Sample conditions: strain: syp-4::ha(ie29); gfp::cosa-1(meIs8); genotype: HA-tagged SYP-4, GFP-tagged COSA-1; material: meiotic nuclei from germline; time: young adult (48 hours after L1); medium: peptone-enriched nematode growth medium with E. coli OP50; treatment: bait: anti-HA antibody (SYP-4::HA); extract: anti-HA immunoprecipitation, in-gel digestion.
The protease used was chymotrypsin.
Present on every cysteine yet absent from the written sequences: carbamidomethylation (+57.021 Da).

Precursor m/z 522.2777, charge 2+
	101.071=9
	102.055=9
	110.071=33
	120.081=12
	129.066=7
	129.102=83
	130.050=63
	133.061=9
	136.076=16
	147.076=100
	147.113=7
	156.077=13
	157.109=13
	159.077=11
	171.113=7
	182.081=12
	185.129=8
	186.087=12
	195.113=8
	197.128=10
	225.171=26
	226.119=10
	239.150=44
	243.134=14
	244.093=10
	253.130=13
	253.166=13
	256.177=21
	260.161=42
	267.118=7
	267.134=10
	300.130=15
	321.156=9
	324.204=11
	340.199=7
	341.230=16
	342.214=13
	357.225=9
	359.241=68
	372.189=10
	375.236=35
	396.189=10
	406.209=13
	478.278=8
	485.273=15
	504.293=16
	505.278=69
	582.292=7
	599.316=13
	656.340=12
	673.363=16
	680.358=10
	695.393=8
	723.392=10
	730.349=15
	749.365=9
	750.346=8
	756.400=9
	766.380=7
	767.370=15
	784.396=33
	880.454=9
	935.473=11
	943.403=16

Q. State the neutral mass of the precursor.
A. Taking the proton mass 1.00728 off the m/z and then multiplying by 2 gives 1042.541 Da.

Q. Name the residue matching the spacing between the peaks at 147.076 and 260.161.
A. Taking the difference yields 113.085, in agreement with leucine or isoleucine (L/I), residue mass 113.084.

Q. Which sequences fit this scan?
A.
1. KNELNGQLQ: 0.99

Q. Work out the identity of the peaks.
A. 147.076: y1 | 260.161: y2 | 372.189: b3 | 485.273: b4 | 599.316: b5 | 656.340: b6 | 784.396: b7 | 129.066: y1-H2O | 130.050: y1-NH3 | 243.134: y2-NH3 | 226.119: b2-NH3 | 582.292: b5-NH3 | 766.380: b7-H2O | 767.370: b7-NH3 | 880.454: b8-NH3 | 756.400: a7 | 300.130: internal-NGQ | 101.071: imm(Q) | 102.055: imm(E)

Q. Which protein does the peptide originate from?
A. Probable elongation factor 1-gamma (eef-1G, P54412), residues 110 to 118.

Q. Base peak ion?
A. That's y1 at m/z 147.076, in other words the last residue (Q), charge 1+.

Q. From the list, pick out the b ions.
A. b3, b4, b5, b6 and b7.

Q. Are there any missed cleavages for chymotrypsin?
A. The sequence shows 2: after L4 and L8.